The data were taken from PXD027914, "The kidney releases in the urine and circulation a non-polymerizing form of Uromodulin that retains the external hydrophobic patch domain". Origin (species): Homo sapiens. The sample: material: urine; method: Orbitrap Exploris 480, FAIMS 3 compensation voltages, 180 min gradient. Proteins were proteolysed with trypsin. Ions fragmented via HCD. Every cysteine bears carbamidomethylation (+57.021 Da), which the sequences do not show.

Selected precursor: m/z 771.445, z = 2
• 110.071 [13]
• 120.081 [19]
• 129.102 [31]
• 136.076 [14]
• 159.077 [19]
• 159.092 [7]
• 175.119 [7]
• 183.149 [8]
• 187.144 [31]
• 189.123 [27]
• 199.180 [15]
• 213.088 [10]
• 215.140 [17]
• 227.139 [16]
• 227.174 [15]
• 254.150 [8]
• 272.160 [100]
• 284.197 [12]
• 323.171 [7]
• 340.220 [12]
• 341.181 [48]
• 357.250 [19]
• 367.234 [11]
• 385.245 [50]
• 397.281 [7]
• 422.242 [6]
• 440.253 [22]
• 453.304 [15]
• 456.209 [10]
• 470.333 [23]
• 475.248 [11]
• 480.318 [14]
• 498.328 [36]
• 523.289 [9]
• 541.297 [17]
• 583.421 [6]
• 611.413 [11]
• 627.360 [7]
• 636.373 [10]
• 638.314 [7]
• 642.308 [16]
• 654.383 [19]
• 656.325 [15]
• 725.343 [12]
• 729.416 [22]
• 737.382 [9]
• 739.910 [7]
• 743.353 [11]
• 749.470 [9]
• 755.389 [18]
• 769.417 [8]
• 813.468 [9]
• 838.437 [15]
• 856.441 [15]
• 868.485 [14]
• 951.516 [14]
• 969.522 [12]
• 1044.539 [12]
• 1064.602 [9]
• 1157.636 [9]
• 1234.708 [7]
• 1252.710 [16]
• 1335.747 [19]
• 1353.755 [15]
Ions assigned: 189.123 = y2; 729.416 = y7; 1157.636 = y11; 159.077 = b2; 272.160 = b3; 385.245 = b4; 498.328 = b5; 611.413 = b6; 813.468 = b8; 1252.710 = b12; 1353.755 = b13; 627.360 = y12-NH3++; 254.150 = b3-H2O; 367.234 = b4-H2O; 480.318 = b5-H2O; 1234.708 = b12-H2O; 1335.747 = b13-H2O; 357.250 = a4; 470.333 = a5; 583.421 = a6; 284.197 = int. GLL; 341.181 = int. PDK; 397.281 = int. GLLL; 440.253 = int. PDKV; 456.209 = int. DPDK; 541.297 = int. PDKVT; 654.383 = int. PDKVTI
Rank 1: TGLLLLSDPDKVTIG
Estimated confidence: 99%
Alternatives: none in contention
PTMs: none
Bond coverage: 8 of 14
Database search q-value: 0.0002
From protein: Inter-alpha-trypsin inhibitor heavy chain H4 (ITIH4, Q14624)
Species: Homo sapiens
Observed mass: 1540.875 Da
Residues whose order the peaks leave open: T1-G2, S7-D8, P9-V12, I14-G15